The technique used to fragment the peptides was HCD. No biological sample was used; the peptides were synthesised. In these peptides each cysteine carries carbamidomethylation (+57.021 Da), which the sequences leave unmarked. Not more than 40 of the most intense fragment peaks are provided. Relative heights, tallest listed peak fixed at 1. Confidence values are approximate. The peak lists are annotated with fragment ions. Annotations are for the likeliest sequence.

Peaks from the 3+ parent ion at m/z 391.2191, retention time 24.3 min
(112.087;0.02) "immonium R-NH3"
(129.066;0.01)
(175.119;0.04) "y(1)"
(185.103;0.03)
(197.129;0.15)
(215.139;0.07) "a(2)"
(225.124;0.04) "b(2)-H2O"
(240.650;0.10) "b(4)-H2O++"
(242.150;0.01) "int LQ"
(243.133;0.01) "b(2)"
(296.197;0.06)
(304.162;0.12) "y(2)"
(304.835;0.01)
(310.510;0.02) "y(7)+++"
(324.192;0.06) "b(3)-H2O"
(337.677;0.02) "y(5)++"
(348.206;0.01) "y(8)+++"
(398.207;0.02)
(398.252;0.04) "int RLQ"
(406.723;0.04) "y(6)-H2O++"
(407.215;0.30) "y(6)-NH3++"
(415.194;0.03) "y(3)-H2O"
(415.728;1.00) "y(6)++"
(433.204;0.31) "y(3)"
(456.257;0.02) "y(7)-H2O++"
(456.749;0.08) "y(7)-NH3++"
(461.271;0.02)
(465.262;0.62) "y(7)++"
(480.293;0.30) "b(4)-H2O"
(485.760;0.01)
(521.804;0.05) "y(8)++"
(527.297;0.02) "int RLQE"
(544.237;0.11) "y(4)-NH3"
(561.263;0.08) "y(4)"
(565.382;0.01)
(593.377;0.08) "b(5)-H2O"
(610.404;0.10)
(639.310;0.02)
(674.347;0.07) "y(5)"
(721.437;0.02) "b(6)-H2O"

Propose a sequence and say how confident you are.
#1 ELVRLQEER | 0.99